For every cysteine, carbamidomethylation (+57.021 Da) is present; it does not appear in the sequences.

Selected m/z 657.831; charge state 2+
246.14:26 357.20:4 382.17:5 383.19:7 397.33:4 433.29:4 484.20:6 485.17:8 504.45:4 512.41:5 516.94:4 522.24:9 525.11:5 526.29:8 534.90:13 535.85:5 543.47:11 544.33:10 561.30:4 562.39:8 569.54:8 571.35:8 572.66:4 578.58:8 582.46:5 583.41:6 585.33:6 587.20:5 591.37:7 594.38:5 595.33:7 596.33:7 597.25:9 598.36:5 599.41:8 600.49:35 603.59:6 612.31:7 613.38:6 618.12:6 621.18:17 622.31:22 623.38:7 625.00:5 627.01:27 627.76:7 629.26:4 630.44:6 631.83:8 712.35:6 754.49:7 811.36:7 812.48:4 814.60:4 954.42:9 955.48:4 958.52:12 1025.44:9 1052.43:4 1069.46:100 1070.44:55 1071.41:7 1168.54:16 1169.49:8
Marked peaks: 246.14 -> y2; 621.18 -> y5; 622.31 -> y11^2; 397.33 -> b4; 484.20 -> b5; 597.25 -> b6; 1069.46 -> b10; 1052.43 -> b10-NH3; 598.36 -> b6 13C; 1070.44 -> b10 13C
Plausible peptides:
#1 AEPVSLPCTNAR, firm
Formula: C54H91N17O19S; Calculated monoisotopic mass: 1313.6398 Da; Matched intensity: 37%; Cleavages seen: 6 of 11; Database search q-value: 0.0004; Order not shown by the fragments: E2-V4, C8-N10, A11-R12

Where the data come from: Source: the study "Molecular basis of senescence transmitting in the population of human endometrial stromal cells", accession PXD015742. The specimen is from Homo sapiens. The sample: strain: endometrial stromal cells from menstrual blood; material: conditioned medium (secretome); treatment: untreated (young control); medium: serum-free DMEM/F12, 16 h conditioning. Peptides were produced with trypsin as the protease. The mass spectrometer used for acquisition was LTQ Orbitrap Velos. Low-resolution MS/MS; allow 0.5 m/z on fragment masses.